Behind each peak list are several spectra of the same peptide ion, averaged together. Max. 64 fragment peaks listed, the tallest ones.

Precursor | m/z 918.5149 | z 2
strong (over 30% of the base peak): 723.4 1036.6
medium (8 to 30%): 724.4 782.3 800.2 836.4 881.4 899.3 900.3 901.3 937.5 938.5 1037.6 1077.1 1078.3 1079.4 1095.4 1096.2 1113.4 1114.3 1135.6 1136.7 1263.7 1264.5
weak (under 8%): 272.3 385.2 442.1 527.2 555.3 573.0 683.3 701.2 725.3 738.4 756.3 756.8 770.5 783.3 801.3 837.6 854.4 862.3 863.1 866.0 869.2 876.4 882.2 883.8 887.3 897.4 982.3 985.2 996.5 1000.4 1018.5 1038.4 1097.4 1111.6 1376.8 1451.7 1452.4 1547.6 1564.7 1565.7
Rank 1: ESGADIQVVTLPVAAIPR (confident)
Modifications: none | Elemental formula: C81H138N22O26 | Cleavages seen: 10 of 17 | From protein: Probable pyridine nucleotide-disulfide oxidoreductase RclA (rclA, P77212) | Species: Escherichia coli
What each peak is:
m/z 385.2: y3
m/z 442.1: b5-H2O
m/z 527.2: y5
m/z 573.0: b6
m/z 683.3: b7-H2O
m/z 701.2: b7
m/z 723.4: y7
m/z 724.4: y7 M+1
m/z 782.3: b8-H2O
m/z 800.2: b8
m/z 801.3: b8 M+1
m/z 836.4: y8
m/z 837.6: y8 M+1
m/z 881.4: b9-H2O
m/z 899.3: b9
m/z 900.3: b9 M+1
m/z 937.5: y9
m/z 938.5: y9 M+1
m/z 982.3: b10-H2O
m/z 1000.4: b10
m/z 1018.5: y10-H2O
m/z 1036.6: y10
m/z 1037.6: y10 M+1
m/z 1095.4: b11-H2O
m/z 1113.4: b11
m/z 1114.3: b11 M+1
m/z 1135.6: y11
m/z 1136.7: y11 M+1
m/z 1263.7: y12
m/z 1264.5: y12 M+1
m/z 1376.8: y13
m/z 1451.7: b15
m/z 1564.7: b16
m/z 1565.7: b16 M+1

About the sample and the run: Taxonomy: Escherichia coli. The experiment used CID for fragmentation. Fragment masses are of low resolution, good to about 0.5 m/z.